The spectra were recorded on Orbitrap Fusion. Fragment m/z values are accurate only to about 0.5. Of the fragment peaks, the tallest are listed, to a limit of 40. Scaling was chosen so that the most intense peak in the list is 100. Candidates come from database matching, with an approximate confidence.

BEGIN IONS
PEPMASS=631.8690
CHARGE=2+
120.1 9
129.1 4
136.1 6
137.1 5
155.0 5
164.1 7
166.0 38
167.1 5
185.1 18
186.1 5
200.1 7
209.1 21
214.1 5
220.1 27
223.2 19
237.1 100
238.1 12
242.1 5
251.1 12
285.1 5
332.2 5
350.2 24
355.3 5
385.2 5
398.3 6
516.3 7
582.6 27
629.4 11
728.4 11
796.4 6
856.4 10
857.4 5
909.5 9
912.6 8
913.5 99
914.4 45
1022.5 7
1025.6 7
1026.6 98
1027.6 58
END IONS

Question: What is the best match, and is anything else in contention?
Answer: VHIGQVIMSIR[+10.0083] (99%)

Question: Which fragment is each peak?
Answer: {"y1": 185.1, "a2": 209.1, "b2-17": 220.1, "b2": 237.1, "b3-18": 332.2, "b3": 350.2, "y3": 385.2, "y4": 516.3, "y10(2+)": 582.6, "y5": 629.4, "y6": 728.4, "y7": 856.4, "y7 M+1": 857.4, "y8": 913.5, "y8 M+1": 914.4, "y9": 1026.6, "y9 M+1": 1027.6}

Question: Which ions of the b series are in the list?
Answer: b2 and b3.